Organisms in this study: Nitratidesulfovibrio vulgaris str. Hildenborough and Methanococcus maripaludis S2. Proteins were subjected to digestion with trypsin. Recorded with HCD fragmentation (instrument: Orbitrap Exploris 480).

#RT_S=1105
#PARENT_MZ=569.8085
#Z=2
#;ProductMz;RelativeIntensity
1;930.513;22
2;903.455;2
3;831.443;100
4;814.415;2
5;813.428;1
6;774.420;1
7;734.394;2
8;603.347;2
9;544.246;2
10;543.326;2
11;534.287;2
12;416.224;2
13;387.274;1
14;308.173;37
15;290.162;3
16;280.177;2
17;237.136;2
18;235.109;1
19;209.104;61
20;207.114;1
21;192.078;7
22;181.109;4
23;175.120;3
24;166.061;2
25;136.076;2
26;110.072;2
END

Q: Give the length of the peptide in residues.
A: Residues: 10.

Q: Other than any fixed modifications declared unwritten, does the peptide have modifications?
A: No, nothing to report.

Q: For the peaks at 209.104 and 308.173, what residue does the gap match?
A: Spacing 99.069 -> valine (V), residue mass 99.068.

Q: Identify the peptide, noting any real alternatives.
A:
1) AHVPMSEVLR	0.99

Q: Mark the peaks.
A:
110.072  imm. H
175.120  y1
181.109  a2
209.104  b2
237.136  int(HV)
280.177  a3
290.162  b3-H2O
308.173  b3
387.274  y3
416.224  y7++
534.287  y9++
544.246  int(PMSEV)
603.347  y5
734.394  y6
813.428  y7-H2O
814.415  y7-NH3
831.443  y7
930.513  y8